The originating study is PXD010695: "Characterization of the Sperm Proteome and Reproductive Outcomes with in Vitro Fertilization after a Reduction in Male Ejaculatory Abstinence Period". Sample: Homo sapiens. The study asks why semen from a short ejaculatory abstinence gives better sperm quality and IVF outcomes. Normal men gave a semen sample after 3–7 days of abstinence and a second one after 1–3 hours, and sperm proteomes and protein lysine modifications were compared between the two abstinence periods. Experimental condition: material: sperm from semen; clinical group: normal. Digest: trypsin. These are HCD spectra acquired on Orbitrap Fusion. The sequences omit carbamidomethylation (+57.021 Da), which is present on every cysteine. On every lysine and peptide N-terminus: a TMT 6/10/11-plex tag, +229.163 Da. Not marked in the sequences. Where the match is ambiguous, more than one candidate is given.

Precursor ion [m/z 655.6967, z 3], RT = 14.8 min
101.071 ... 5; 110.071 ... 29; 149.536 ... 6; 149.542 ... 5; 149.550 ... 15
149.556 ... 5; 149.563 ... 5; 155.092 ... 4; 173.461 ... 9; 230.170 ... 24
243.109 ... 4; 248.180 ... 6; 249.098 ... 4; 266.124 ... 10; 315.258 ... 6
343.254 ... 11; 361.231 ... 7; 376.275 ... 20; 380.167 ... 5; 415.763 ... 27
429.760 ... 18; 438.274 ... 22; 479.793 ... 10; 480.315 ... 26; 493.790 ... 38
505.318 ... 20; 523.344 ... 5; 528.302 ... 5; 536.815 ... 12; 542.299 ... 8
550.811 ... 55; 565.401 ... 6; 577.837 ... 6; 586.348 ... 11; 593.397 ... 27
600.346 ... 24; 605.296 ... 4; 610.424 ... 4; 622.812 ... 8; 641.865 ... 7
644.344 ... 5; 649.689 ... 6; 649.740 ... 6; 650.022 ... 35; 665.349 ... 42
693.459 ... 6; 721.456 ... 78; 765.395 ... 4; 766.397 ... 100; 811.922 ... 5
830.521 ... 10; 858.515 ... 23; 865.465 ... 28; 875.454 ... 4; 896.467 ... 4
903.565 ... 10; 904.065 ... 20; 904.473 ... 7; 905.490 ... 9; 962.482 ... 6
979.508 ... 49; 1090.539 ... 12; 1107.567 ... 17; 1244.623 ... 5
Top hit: LHLQHQNVTCEK
Confidence: firm
Chemical formula: C79[13C]8H143N23[15N]2O24S
Calculated monoisotopic mass: 1964.0668 Da
Error: +0.8 ppm
Backbone bonds with an ion: 11 of 11
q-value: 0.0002
Observed mass: 1964.068 Da
What each peak is:
- Imm-Q, 101.071
- Imm-H, 110.071
- whole tag, 230.170
- QN internal, 243.109
- QH internal, 266.124
- a1, 315.258
- b1, 343.254
- b4^2+, 361.231
- y1, 376.275
- HQN internal, 380.167
- b5^2+, 429.760
- b2, 480.315
- b6^2+, 493.790
- y2, 505.318
- b7-NH3^2+, 542.299
- b7^2+, 550.811
- a3, 565.401
- b3, 593.397
- b8^2+, 600.346
- y8^2+, 622.812
- b9-H2O^2+, 641.865
- precursor-H2O^3+, 649.689
- precursor-NH3^3+, 650.022
- y3, 665.349
- a4, 693.459
- b4, 721.456
- y4, 766.397
- y11^2+, 811.922
- a5, 830.521
- b5, 858.515
- y5, 865.465
- y6-NH3, 962.482
- y6, 979.508
- y7-NH3, 1090.539
- y7, 1107.567
- y8, 1244.623